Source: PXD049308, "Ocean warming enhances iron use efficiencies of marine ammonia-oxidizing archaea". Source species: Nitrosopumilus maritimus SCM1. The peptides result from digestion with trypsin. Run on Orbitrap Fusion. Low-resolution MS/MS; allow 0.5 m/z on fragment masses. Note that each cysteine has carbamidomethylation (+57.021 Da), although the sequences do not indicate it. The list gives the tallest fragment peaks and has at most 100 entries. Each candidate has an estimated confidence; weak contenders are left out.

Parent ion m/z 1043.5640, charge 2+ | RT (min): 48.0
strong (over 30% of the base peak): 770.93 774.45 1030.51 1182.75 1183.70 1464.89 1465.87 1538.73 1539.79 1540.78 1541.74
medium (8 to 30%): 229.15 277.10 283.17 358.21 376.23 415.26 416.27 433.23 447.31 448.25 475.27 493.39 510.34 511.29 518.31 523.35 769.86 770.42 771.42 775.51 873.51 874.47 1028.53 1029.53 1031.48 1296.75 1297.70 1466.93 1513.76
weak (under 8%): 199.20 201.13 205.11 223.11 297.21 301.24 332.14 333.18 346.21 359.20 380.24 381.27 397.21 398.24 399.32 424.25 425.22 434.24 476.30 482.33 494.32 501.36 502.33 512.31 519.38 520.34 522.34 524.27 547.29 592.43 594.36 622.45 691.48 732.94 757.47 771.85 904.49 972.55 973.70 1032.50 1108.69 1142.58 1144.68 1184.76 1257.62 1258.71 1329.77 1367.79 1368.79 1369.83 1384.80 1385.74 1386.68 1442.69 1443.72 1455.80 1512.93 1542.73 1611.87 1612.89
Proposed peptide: VVFEFPANPLVVPQTCLR, good, 90%
Molecular formula: C97H152N24O25S
Intensity explained: 26%
Cleavages seen: 11 of 17
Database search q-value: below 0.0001
From protein: Alanine--tRNA ligase (alaS, A9A565)
Organism: Nitrosopumilus maritimus
Order not shown by the fragments: P9-L10, P13-T15, C16-R18
Peak assignments: y3 = 448.25; y6 = 774.45; y7 = 873.51; y8 = 972.55; y10 = 1182.75; y11 = 1296.75; y12 = 1367.79; y13 = 1464.89; y13^2 = 732.94; y14 = 1611.87; b2 = 199.20; b3 = 346.21; b4 = 475.27; b5 = 622.45; b8 = 904.49; y6-NH3 = 757.47; a4 = 447.31; a5 = 594.36; a6 = 691.48; b4 isotope = 476.30; y6 isotope = 775.51; y7 isotope = 874.47; y8 isotope = 973.70; y13 isotope = 1465.87